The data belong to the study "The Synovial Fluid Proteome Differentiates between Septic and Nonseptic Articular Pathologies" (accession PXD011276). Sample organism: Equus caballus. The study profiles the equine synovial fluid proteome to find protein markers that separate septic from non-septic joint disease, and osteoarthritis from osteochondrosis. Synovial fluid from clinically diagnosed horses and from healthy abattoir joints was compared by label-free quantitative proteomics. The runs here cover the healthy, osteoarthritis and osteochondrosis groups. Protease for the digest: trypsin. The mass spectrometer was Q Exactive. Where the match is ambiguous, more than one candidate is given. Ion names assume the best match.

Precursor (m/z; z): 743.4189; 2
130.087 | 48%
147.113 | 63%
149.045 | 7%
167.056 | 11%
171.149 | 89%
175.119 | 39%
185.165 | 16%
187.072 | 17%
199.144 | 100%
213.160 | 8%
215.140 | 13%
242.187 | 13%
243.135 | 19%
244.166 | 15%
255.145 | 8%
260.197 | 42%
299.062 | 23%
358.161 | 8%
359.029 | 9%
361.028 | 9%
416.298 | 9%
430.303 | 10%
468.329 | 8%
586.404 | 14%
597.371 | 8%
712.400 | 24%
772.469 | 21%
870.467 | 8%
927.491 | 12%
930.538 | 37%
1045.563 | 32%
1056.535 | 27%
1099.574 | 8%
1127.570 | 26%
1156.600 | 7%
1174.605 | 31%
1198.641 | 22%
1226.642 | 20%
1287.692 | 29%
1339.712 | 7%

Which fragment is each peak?
171.149 a2, 175.119 y1, 185.165 int(VI-CO), 187.072 int(GE), 199.144 b2, 213.160 int(VI), 215.140 int(IE-CO), 242.187 int(LK), 243.135 int(IE), 358.161 int(IED), 416.298 y3, 586.404 y5, 772.469 y7, 930.538 y9, 1045.563 y10, 1156.600 y11-H2O, 1174.605 y11, 1287.692 y12

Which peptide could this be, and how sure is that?
VVIEDGTGEAVLKR - secure, 99%

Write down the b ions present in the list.
b2.